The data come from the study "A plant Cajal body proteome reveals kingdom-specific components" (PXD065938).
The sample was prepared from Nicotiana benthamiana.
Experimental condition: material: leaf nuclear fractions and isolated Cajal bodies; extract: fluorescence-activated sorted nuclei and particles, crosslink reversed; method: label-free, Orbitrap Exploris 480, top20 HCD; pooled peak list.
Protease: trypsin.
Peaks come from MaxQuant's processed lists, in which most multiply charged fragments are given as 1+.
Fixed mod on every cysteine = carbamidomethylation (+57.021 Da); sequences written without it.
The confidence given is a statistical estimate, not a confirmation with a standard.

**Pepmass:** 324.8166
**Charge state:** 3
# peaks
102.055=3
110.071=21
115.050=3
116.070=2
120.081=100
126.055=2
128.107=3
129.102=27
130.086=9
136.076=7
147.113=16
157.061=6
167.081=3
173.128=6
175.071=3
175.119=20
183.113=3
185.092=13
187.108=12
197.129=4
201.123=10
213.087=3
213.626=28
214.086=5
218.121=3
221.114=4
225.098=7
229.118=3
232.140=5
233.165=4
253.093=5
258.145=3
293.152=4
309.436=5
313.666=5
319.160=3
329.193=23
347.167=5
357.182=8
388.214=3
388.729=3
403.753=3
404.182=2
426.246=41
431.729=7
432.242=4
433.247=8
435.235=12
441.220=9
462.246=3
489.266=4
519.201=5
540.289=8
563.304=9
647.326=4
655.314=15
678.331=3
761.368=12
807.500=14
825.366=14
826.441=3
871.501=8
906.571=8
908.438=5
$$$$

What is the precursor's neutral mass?
Mass (neutral) 971.428 Da, computed as (m/z − 1.00728) × 3.

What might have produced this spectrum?
* FM[+15.9949]DHPPGR - 99%

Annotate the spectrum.
110.071 [immonium H], 120.081 [immonium F], 175.119 [y1], 213.626 [y4^2], 225.098 [int. DH-28], 232.140 [y2], 253.093 [int. DH], 329.193 [y3], 404.182 [y7-18^2], 426.246 [y4], 563.304 [y5], 678.331 [y6], 761.368 [y7-64], 825.366 [y7]

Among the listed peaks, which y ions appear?
y1, y2, y3, y4, y5, y6 and y7.

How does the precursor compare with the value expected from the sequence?
Computed m/z 324.8167, giving -0.4 ppm error.

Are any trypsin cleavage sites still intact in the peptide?
No site was missed.

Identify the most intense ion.
At m/z 120.081: immonium F, corresponding to the immonium ion of phenylalanine.